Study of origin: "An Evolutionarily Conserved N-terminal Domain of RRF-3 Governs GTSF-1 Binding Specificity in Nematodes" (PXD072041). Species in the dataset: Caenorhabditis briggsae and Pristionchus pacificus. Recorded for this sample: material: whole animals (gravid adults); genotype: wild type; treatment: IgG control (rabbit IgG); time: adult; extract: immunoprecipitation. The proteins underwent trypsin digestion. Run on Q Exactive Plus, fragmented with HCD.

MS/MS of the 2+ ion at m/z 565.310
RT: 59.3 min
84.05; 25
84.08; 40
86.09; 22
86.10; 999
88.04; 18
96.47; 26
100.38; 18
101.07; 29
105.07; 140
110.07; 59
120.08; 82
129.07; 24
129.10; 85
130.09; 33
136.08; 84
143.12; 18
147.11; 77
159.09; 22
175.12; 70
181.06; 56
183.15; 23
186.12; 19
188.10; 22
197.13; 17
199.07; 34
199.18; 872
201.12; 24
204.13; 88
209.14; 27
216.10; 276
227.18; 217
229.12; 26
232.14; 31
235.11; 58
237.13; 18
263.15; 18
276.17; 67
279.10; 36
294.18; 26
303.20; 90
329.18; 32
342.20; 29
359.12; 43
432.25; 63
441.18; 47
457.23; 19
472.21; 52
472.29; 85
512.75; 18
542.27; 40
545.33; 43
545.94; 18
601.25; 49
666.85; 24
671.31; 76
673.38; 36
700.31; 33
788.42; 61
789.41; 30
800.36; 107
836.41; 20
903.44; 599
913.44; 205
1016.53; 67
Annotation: 84.05 is immonium E-H2O, 84.08 is immonium K-NH3, 86.10 is immonium L/I, 88.04 is immonium D, 101.07 is immonium Q, 129.10 is y1-H2O+, 130.09 is y1-NH3+, 147.11 is y1+, 186.12 is y2-H2O+, 199.18 is a2+, 201.12 is ID-CO internal, 204.13 is y2+, 227.18 is b2+, 229.12 is ID internal, 303.20 is y3+, 342.20 is b3+, 359.12 is DDQ internal, 432.25 is y4+, 457.23 is b4+, 545.33 is y5+, 673.38 is y6+, 788.42 is y7+, 903.44 is y8+, 1016.53 is y9+
Peptide candidates:
- LIDDQIEVGK: very high
Elemental formula: C49H84N12O18; Bonds covered: 9 of 9; Protein: FERM domain containing protein (WBGene00099205, A0A2A6BVE8); Position in protein: 570-579; Protein's organism: Pristionchus pacificus; Measured neutral mass: 1128.605 Da; Residues whose order the peaks leave open: none